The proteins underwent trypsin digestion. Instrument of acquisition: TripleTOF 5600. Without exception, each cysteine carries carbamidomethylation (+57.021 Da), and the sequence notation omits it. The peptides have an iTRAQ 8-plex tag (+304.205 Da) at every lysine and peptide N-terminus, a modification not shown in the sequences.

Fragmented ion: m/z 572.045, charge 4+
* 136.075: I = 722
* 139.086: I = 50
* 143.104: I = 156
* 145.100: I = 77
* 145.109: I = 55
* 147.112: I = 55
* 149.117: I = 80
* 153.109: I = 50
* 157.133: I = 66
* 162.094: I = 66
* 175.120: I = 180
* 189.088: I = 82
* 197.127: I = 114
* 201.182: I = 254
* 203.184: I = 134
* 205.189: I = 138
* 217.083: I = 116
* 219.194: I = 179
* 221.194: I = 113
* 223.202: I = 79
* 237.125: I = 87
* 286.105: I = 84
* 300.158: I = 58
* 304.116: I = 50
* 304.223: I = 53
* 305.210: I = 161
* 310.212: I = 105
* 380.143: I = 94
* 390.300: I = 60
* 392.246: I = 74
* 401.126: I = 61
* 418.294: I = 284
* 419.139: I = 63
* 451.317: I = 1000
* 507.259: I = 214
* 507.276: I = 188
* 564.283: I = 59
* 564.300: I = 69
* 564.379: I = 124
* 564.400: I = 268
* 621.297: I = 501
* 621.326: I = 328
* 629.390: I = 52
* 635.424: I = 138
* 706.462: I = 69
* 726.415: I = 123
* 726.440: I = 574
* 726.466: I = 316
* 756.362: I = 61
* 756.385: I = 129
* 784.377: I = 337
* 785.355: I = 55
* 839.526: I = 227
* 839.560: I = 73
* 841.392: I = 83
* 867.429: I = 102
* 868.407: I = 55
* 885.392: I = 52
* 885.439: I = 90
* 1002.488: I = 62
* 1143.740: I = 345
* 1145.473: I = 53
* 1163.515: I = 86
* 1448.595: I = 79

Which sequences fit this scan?
SDGGYTYDTSDLAAIK
Match probability: 0.99

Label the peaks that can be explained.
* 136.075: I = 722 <immonium Y>
* 139.086: I = 50 <unassigned>
* 143.104: I = 156 <unassigned>
* 145.100: I = 77 <unassigned>
* 145.109: I = 55 <unassigned>
* 147.112: I = 55 <unassigned>
* 149.117: I = 80 <unassigned>
* 153.109: I = 50 <unassigned>
* 157.133: I = 66 <unassigned>
* 162.094: I = 66 <unassigned>
* 175.120: I = 180 <unassigned>
* 189.088: I = 82 <unassigned>
* 197.127: I = 114 <unassigned>
* 201.182: I = 254 <unassigned>
* 203.184: I = 134 <unassigned>
* 205.189: I = 138 <unassigned>
* 217.083: I = 116 <unassigned>
* 219.194: I = 179 <unassigned>
* 221.194: I = 113 <unassigned>
* 223.202: I = 79 <unassigned>
* 237.125: I = 87 <unassigned>
* 286.105: I = 84 <DTS-H2O internal>
* 300.158: I = 58 <DLA internal>
* 304.116: I = 50 <DTS internal>
* 304.223: I = 53 <unassigned>
* 305.210: I = 161 <unassigned>
* 310.212: I = 105 <unassigned>
* 380.143: I = 94 <TYD internal>
* 390.300: I = 60 <unassigned>
* 392.246: I = 74 <b1+>
* 401.126: I = 61 <unassigned>
* 418.294: I = 284 <unassigned>
* 419.139: I = 63 <DTSD internal>
* 451.317: I = 1000 <y1+>
* 507.259: I = 214 <unassigned>
* 507.276: I = 188 <b2+>
* 564.283: I = 59 <unassigned>
* 564.300: I = 69 <b3+>
* 564.379: I = 124 <unassigned>
* 564.400: I = 268 <y2+>
* 621.297: I = 501 <unassigned>
* 621.326: I = 328 <b4+>
* 629.390: I = 52 <unassigned>
* 635.424: I = 138 <unassigned>
* 706.462: I = 69 <unassigned>
* 726.415: I = 123 <unassigned>
* 726.440: I = 574 <unassigned>
* 726.466: I = 316 <unassigned>
* 756.362: I = 61 <unassigned>
* 756.385: I = 129 <a5+>
* 784.377: I = 337 <b5+>
* 785.355: I = 55 <unassigned>
* 839.526: I = 227 <unassigned>
* 839.560: I = 73 <unassigned>
* 841.392: I = 83 <unassigned>
* 867.429: I = 102 <b6-H2O+>
* 868.407: I = 55 <unassigned>
* 885.392: I = 52 <unassigned>
* 885.439: I = 90 <b6+>
* 1002.488: I = 62 <unassigned>
* 1143.740: I = 345 <unassigned>
* 1145.473: I = 53 <unassigned>
* 1163.515: I = 86 <b8+>
* 1448.595: I = 79 <b11-H2O+>

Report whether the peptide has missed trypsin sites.
Missed cleavages: none.

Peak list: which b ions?
b1, b2, b3, b4, b5, b6 and b8.

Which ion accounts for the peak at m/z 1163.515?
The peak at m/z 1163.515 is b8+: the first 8 residues (SDGGYTYD), charge 1+.

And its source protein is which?
Arginine--tRNA ligase, cytoplasmic (WWC1, A0ABI7YVE8), residues 1527 to 1542.